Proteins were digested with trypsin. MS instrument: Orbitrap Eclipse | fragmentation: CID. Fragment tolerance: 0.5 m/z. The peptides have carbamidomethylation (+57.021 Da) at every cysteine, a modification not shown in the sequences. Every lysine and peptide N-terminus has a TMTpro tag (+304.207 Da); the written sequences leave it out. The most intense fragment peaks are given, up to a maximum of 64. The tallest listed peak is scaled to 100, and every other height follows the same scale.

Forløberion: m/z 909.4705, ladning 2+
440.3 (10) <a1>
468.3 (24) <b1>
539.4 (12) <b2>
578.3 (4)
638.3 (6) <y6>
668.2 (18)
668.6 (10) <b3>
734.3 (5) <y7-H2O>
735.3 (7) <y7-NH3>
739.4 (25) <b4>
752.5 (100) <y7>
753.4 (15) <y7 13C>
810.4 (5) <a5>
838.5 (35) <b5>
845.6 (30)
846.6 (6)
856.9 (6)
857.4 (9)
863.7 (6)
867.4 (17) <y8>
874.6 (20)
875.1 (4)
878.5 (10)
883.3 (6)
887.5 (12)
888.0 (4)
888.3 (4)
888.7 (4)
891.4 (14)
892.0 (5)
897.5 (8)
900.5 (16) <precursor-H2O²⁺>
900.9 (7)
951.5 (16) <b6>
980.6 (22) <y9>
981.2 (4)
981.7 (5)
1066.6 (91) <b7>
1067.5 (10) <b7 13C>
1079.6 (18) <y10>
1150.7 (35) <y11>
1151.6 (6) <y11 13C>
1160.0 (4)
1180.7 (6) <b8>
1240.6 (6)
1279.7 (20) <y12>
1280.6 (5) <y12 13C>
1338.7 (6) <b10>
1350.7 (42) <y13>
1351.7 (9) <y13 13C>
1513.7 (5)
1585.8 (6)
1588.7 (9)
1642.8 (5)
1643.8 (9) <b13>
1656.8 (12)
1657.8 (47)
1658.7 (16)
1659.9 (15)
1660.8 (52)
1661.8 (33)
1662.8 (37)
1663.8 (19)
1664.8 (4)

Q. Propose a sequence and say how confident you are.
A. YAEAVIDNGTFGTR
Estimated probability: 99%
Alternatives: none in contention

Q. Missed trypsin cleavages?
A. It has none.